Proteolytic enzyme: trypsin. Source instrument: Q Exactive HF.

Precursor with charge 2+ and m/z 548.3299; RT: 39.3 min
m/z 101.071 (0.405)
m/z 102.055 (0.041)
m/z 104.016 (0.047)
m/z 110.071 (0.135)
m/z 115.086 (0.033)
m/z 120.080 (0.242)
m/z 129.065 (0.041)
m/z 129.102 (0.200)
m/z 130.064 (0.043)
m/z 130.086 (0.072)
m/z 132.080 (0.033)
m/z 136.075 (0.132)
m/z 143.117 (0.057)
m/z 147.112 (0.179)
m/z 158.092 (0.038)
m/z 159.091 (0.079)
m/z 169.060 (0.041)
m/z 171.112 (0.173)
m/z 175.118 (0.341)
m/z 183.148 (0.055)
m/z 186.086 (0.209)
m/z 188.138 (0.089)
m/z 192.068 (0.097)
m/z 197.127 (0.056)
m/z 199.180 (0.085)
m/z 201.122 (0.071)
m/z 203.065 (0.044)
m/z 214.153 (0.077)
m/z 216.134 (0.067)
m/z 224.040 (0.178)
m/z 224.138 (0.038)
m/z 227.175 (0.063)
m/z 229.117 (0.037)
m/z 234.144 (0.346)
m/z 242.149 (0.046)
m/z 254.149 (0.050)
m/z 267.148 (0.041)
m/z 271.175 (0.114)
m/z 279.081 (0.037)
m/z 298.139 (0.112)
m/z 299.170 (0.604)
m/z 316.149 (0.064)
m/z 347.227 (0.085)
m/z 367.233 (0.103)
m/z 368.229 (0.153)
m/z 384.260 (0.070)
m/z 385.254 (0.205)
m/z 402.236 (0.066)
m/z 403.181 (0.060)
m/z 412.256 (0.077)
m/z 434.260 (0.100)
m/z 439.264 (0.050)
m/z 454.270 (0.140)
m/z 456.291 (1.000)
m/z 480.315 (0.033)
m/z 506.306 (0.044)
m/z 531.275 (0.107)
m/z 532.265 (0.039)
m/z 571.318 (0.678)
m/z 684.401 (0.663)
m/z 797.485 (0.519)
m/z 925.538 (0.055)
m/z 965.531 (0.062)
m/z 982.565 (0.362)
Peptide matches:
1. IGQLLDAPLR, secure
Elemental formula: C49H86N14O14
Theoretical neutral mass: 1094.6448 Da
Matched intensity: 66%
Cleavages seen: 8 of 9
Measured neutral mass: 1094.645 Da
Assignments:
175.118 y1 +R
385.254 y3 +PL
456.291 y4 +A
571.318 y5 +D
684.401 y6 +L
797.485 y7 +L
925.538 y8 +Q
982.565 y9 +G
171.112 b2 +IG
299.170 b3 +Q
412.256 b4 +L
158.092 y1-NH3
368.229 y3-NH3
439.264 y4-NH3
454.270 y8-H2O++
965.531 y9-NH3
143.117 a2
271.175 a3
384.260 a4
186.086 internal GQ
199.180 internal LL-CO
201.122 internal LD-CO
214.153 internal QL-CO
227.175 internal LL
229.117 internal LD
242.149 internal QL
101.071 Imm-Q